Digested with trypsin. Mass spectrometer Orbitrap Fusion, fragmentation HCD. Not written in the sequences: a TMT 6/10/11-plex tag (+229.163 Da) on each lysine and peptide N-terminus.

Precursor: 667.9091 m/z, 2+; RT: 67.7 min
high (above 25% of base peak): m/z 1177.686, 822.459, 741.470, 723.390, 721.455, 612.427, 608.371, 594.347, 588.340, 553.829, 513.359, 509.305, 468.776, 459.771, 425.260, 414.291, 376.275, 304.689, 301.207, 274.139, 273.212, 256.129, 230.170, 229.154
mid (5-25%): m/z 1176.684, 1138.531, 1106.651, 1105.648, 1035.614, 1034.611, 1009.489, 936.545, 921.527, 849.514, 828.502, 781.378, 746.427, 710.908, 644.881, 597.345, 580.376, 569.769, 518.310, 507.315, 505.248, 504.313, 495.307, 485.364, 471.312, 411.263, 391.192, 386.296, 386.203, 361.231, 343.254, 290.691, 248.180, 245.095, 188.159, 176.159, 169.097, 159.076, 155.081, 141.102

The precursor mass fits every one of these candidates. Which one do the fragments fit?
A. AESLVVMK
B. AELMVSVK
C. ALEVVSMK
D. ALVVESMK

D, peptide ALVVESMK.

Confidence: very strong
Identified fragments: 376.28 y1, 507.32 y2, 594.35 y3, 723.39 y4, 822.46 y5, 921.53 y6, 1034.61 y7, 301.21 b1, 414.29 b2, 513.36 b3, 612.43 b4, 741.47 b5, 828.50 b6, 273.21 a1, 386.30 a2, 485.36 a3, 230.17 whole tag